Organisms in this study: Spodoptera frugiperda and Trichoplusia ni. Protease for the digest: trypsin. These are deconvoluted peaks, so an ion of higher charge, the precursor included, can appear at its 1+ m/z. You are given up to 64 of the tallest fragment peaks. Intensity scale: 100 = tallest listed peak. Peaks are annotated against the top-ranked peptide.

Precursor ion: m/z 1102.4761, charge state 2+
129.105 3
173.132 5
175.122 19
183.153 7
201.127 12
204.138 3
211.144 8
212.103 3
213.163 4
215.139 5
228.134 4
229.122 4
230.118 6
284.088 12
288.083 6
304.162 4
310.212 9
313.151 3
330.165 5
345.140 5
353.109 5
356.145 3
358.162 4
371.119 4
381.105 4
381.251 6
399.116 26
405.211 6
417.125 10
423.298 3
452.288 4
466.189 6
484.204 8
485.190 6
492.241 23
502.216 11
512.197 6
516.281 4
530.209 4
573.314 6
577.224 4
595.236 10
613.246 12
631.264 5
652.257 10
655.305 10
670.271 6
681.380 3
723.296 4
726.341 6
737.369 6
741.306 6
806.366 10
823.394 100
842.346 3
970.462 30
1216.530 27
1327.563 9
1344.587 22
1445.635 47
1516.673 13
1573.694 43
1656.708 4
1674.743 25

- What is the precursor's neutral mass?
  First m/z − 1.00728, then × 2: 2202.938 Da.

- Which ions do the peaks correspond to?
  304.16 y2 +ER | 405.21 y3 +T | 492.24 y4 +S | 655.31 y5 +Y | 726.34 y6 +A | 823.39 y7 +P | 970.46 y8 +F | 1216.53 y10 +DM | 1344.59 y11 +Q | 1445.64 y12 +T | 1516.67 y13 +A | 1573.69 y14 +G | 1674.74 y15 +T | 417.13 b4 | 530.21 b5 +L | 806.37 y7-NH3 | 1327.56 y11-NH3 | 284.09 b3-H2O | 399.12 b4-H2O | 512.20 b5-H2O | 613.25 b6-H2O | 670.27 b7-H2O | 741.31 b8-H2O | 842.35 b9-H2O | 502.22 a5 | 215.14 internal LT | 288.08 internal GDD | 330.17 internal DLT | 345.14 internal TQD

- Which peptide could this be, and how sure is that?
  EGDDLTGATQDMFPAYSTER (prob. 99%)